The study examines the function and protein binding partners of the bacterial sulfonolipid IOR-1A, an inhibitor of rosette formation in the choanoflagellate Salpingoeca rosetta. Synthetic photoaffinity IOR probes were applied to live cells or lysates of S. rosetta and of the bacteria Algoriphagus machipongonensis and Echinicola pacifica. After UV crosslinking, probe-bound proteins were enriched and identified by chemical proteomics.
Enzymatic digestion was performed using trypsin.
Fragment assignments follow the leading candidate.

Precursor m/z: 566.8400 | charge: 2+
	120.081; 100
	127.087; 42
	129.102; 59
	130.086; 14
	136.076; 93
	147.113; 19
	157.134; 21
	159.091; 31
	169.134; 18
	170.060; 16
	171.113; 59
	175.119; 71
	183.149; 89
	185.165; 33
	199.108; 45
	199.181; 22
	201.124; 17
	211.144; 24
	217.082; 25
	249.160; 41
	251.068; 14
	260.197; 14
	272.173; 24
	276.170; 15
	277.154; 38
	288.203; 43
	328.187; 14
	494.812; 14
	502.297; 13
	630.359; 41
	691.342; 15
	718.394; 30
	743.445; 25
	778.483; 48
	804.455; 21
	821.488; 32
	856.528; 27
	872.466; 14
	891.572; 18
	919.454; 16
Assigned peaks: imm. Y 136.08, y(1) 175.12, a(2) 249.16, y(6) 630.36, b(2) 277.15, y(8) 856.53, y(7) 743.45
Leading candidate: LYLITSPAVR
Chance of being right: 35%
Other contenders: TPISGVFK[Carbamyl]IK 25%; [Carbamyl]-TPISGVFKIK 10%
Measured neutral mass: 1131.665 Da